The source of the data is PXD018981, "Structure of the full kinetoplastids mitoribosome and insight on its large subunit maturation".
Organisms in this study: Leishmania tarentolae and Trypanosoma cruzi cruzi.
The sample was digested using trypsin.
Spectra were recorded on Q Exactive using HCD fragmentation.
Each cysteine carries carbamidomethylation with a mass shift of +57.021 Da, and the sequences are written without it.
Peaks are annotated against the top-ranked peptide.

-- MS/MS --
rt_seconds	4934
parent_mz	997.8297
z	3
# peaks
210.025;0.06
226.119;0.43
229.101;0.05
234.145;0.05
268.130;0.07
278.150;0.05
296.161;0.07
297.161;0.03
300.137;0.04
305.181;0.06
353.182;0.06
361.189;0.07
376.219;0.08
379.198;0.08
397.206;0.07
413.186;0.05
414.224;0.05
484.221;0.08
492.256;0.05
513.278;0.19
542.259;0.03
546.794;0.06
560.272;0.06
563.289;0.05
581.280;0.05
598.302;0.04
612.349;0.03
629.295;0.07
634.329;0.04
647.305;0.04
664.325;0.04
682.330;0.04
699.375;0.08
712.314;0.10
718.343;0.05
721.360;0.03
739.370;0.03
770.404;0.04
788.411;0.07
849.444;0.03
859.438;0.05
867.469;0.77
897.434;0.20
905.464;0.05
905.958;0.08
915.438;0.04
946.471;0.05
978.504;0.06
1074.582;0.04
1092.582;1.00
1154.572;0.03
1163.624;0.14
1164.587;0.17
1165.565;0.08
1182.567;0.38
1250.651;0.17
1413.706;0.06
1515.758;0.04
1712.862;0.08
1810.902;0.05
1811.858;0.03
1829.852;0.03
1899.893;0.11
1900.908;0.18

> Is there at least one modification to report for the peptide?
None.

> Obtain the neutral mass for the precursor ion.
Computed: 2990.467 Da. Method: (m/z − 1.00728) × 3.

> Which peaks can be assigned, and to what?
y11 (1092.58) | y9 (867.47) | int(PQ) (226.12) | b12 (1182.57) | b9 (897.43) | y5 (513.28) | b19 iso1 (1900.91) | y13 (1250.65) | y12 (1163.62) | b19 (1899.89) | y18^2+ iso1 (905.96) | y7 (699.38) | int(PSPAM) (484.22) | y17 (1712.86) | y4 (376.22) | int(TPP) (296.16) | int(TPPT) (397.21) | y3 (305.18) | int(PSPA) (353.18) | int(PPTTY) (560.27) | y10-NH3 (978.50) | y14 (1413.71) | y11^2+ (546.79) | int(PM) (229.10) | b6-NH3 (581.28) | y2 (234.15) | y18^2+ (905.46) | int(PMPS) (413.19) | int(PASVH) (492.26) | int(TPP-H2O) (278.15) | int(PPTTYS) (647.31) | b6 (598.30) | int(PAM) (300.14) | b15^2+ (739.37) | a12 (1154.57) | y6 (612.35)

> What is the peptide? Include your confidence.
GKPMPSPAMPSTPPTTYSAPQPASVHAASK
Assignment confidence: 0.99

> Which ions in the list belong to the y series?
y2, y3, y4, y5, y6, y7, y9, y11, y12, y13, y14, y17 and y18.